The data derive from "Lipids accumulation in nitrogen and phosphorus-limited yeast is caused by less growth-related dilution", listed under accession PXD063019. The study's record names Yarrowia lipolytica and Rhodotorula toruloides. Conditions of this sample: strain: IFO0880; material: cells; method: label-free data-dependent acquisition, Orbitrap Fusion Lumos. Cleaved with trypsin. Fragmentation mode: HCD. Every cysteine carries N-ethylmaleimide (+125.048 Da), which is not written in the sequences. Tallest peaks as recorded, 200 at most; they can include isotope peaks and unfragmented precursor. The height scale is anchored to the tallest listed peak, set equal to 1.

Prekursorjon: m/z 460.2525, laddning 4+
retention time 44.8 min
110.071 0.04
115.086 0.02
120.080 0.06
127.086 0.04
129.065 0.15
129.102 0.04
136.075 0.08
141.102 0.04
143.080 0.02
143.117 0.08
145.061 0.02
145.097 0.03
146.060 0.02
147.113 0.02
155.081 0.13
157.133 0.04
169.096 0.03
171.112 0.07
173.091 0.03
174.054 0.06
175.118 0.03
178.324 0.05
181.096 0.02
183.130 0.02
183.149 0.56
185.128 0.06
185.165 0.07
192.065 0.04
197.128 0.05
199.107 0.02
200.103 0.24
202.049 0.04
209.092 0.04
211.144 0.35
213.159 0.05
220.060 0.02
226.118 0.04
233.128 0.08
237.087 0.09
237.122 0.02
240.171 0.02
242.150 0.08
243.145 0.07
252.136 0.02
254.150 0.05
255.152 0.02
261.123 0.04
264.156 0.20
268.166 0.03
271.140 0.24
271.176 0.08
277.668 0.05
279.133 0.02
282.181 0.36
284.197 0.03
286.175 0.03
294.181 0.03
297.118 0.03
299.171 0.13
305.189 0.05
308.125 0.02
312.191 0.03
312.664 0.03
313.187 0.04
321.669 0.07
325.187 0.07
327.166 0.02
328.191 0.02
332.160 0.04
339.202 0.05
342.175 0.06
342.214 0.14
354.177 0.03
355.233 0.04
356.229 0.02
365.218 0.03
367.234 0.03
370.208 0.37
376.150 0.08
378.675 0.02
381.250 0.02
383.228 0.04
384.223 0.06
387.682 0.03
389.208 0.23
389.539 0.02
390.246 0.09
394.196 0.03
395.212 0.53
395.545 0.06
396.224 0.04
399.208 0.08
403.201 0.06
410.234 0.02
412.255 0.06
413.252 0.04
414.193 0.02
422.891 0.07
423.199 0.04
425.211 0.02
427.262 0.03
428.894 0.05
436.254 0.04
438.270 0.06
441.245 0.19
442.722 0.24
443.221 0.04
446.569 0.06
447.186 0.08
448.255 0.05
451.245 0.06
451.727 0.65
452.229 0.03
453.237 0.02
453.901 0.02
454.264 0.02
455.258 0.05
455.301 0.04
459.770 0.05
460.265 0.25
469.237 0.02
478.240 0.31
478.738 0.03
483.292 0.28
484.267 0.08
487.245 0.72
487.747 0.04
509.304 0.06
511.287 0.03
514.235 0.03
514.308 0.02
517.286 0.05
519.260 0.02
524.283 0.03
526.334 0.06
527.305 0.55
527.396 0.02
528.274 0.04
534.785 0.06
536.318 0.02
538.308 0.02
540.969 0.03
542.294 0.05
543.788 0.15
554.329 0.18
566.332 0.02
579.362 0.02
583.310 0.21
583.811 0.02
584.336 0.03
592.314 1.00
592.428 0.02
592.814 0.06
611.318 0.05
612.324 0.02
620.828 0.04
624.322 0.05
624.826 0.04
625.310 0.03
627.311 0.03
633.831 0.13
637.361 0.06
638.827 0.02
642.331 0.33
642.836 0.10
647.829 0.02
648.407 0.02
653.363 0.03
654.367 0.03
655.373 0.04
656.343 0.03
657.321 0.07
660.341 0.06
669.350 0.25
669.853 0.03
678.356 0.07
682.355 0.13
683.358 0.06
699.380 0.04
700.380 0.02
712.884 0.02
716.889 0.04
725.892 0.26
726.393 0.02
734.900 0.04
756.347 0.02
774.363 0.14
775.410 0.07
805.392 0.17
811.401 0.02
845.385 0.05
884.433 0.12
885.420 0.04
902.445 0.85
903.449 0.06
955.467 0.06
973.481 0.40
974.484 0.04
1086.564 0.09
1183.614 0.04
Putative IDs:
  AGAAVIATPIAPYDHSRK, probability 99%
Theoretical neutral mass: 1836.9846 Da | Mass error: -2.0 ppm | Bond coverage: 15 of 17 | Precursor neutral mass: 1836.981 Da
Peak labels: 147.113 y(1) | 390.246 y(3) | 527.305 y(4) | 264.156 y(4)++ | 642.331 y(5) | 321.669 y(5)++ | 805.392 y(6) | 403.201 y(6)++ | 902.445 y(7) | 451.727 y(7)++ | 973.481 y(8) | 487.245 y(8)++ | 1086.564 y(9) | 543.788 y(9)++ | 1183.614 y(10) | 592.314 y(10)++ | 395.212 y(10)+++ | 428.894 y(11)+++ | 678.356 y(12)++ | 734.900 y(13)++ | 129.065 b(2) | 200.103 b(3) | 271.140 b(4) | 370.208 b(5) | 483.292 b(6) | 554.329 b(7) | 655.373 b(8) | 129.102 y(1)-H2O | 624.322 y(5)-H2O | 625.310 y(5)-NH3 | 312.664 y(5)-H2O++ | 394.196 y(6)-H2O++ | 884.433 y(7)-H2O | 885.420 y(7)-NH3 | 442.722 y(7)-H2O++ | 955.467 y(8)-H2O | 478.240 y(8)-H2O++ | 534.785 y(9)-H2O++ | 583.310 y(10)-H2O++ | 633.831 y(11)-H2O++ | 669.350 y(12)-H2O++ | 725.892 y(13)-H2O++ | 536.318 b(7)-H2O | 637.361 b(8)-H2O | 243.145 a(4) | 342.214 a(5) | 526.334 a(7) | 115.086 int(AA-CO) | 141.102 int(AP-CO) | 143.080 int(AA) | 143.117 int(AV-CO) | 145.097 int(AT-CO) | 155.081 int(AT-H2O) | 157.133 int(IA-CO) | 169.096 int(AP) | 171.112 int(AV) | 173.091 int(AT) | 181.096 int(TP-H2O) | 183.149 int(PI-CO) | 185.128 int(IA) | 185.165 int(VI-CO) | 199.107 int(TP) | 211.144 int(PI) | 213.159 int(VI) | 233.128 int(PY-CO) | 242.150 int(AAV) | 261.123 int(PY) | 268.166 int(IAT-H2O) | 282.181 int(PIA) | 284.197 int(AVI) | 286.175 int(IAT) | 294.181 int(TPI-H2O) | 299.171 int(GAAV) | 312.191 int(TPI) | 332.160 int(APY) | 355.233 int(AAVI) | 376.150 int(PYD) | 383.228 int(IATP) | 447.186 int(APYD) | 542.294 int(PIAPY) | 657.321 int(PIAPYD) | 110.071 imm(H) | 136.075 imm(Y) | 395.545 y(10)+++ isotope | 443.221 y(7)-H2O++ isotope | 452.229 y(7)++ isotope | 478.738 y(8)-H2O++ isotope | 487.747 y(8)++ isotope | 583.811 y(10)-H2O++ isotope | 592.814 y(10)++ isotope | 669.853 y(12)-H2O++ isotope | 726.393 y(13)-H2O++ isotope | 903.449 y(7) isotope | 974.484 y(8) isotope